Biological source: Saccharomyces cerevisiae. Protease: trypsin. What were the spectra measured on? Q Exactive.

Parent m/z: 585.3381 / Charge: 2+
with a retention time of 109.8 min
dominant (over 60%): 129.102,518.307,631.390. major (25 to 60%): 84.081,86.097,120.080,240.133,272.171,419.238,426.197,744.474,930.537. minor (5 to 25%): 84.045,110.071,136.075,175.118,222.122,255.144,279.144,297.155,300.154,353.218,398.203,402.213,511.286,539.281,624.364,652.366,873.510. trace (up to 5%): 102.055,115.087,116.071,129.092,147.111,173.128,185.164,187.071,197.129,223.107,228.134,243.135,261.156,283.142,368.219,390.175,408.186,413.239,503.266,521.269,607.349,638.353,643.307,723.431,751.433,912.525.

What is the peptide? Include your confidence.
* [-17.0265]-QKGEILVFPR: 99%

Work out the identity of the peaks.
84.045 a1; 84.081 immonium K-NH3; 86.097 immonium L/I; 102.055 immonium E; 120.080 immonium F; 175.118 y1; 187.071 int GE; 222.122 b2-H2O; 223.107 b2-NH3; 240.133 b2; 243.135 int EI; 255.144 y2-NH3; 272.171 y2; 279.144 b3-H2O; 297.155 b3; 300.154 int GEI; 398.203 a4; 402.213 y3-NH3; 408.186 b4-H2O; 413.239 int GEIL; 419.238 y3; 426.197 b4; 511.286 a5; 518.307 y4; 521.269 b5-H2O; 539.281 b5; 631.390 y5; 652.366 b6; 744.474 y6; 751.433 b7; 873.510 y7; 912.525 y8-H2O; 930.537 y8

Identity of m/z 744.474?
m/z 744.474 corresponds to y6, i.e. the last 6 residues (ILVFPR), charge 1+.